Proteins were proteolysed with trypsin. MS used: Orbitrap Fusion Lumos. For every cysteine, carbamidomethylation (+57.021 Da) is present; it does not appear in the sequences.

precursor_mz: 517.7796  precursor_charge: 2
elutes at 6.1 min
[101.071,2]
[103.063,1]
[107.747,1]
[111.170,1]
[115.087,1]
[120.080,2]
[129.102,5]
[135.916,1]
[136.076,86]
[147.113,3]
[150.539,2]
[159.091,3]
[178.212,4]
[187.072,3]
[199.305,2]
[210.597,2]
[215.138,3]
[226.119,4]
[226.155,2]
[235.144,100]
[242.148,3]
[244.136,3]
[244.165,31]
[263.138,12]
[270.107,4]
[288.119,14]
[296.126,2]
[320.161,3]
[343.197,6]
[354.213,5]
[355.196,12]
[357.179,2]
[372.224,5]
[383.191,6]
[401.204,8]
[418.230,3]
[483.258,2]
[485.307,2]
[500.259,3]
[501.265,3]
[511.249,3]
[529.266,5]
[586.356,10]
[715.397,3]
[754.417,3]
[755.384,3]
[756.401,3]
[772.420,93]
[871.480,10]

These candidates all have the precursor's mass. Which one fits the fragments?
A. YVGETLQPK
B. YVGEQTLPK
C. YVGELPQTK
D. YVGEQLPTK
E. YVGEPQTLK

A, which is YVGETLQPK. How many b and y ions match? 10 for A, 8 for B, 7 for C, 7 for D and 7 for E.

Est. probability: 0.99
Fragment annotation:
- immonium Q, 101.071
- y1-H2O+, 129.102
- immonium Y, 136.076
- y1+, 147.113
- int. GE, 187.072
- int. TL, 215.138
- int. QP, 226.119
- y2-H2O+, 226.155
- a2+, 235.144
- int. LQ, 242.148
- y2+, 244.165
- b2+, 263.138
- int. GET-H2O, 270.107
- int. GET, 288.119
- b3+, 320.161
- int. TLQ, 343.197
- y3-H2O+, 354.213
- y3-NH3+, 355.196
- y3+, 372.224
- int. GETL, 401.204
- y4+, 485.307
- y5+, 586.356
- y6+, 715.397
- y7+, 772.420
- y8+, 871.480